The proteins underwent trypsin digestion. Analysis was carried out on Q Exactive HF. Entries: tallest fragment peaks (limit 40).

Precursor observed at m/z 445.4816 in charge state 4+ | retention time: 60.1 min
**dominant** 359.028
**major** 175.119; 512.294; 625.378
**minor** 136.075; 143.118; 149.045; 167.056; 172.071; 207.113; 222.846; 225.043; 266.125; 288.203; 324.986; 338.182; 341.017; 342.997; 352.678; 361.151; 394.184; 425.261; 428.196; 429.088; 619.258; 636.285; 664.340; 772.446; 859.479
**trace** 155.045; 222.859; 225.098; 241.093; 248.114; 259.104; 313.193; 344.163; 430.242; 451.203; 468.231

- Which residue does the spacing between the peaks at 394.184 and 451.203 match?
  For a gap of 57.019, the match is glycine (G), with residue mass 57.021.

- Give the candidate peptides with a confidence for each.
  GAHQGQGLGNSFLSHIR, probability 0.99

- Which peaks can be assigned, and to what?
  - GN internal, 172.07
- y1, 175.12
- SH internal, 225.10
- GNS-H2O internal, 241.09
- b3-H2O, 248.11
- GNS internal, 259.10
- b3, 266.13
- y2, 288.20
- y5++, 313.19
- LSH internal, 338.18
- b4, 394.18
- y3, 425.26
- y7++, 430.24
- b5, 451.20
- y4, 512.29
- b7-NH3, 619.26
- y5, 625.38
- b7, 636.29
- y6, 772.45
- y7, 859.48